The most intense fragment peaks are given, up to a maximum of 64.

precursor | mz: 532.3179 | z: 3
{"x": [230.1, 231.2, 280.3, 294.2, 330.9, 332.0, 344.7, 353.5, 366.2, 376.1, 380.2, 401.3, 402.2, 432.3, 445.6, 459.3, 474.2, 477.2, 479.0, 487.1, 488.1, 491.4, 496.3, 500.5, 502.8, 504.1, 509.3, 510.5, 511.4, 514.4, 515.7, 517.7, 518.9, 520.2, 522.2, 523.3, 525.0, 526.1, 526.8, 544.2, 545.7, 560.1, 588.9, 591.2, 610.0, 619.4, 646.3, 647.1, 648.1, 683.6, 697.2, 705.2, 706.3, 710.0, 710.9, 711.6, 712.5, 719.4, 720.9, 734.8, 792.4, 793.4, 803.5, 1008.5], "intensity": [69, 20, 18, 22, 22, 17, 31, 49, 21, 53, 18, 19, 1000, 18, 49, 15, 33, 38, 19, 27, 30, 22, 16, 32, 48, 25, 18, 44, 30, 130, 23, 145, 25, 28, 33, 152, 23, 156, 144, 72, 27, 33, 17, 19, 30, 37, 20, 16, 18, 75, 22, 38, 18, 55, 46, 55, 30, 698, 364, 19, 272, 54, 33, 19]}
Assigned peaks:
376.1	y1
477.2	y2
705.2	y5
792.4	y6
803.5	b3
402.2	b3²⁺
474.2	b5²⁺
502.8	b6²⁺
526.1	precursor-H2O³⁺
706.3	y5 isotope
793.4	y6 isotope
Shortlist: {"(+229.16)-K(+229.16)TDSGGNTK(+229.16)": 0.99}
Modifications: a TMT 6/10/11-plex tag on the N-terminus, a TMT 6/10/11-plex tag on K1 and a TMT 6/10/11-plex tag on K9; Molecular formula: C59[13C]12H122N15[15N]3O22; Calculated monoisotopic mass: 1593.9295 Da; Mass error: +1.5 ppm; Cleavages seen: 6 of 8; Precursor neutral mass: 1593.932 Da

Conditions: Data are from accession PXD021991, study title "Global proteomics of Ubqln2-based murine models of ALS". The study's record names Homo sapiens and Mus musculus. Recorded for this sample: material: hippocampus; tmt channels: Ubqln2 knockout and wild type littermates mixed; method: TMT10-plex SPS-MS3, Orbitrap Fusion; fraction: 10. enzyme=trypsin. Fragmentation: CID. Fragment tolerance: 0.5 m/z.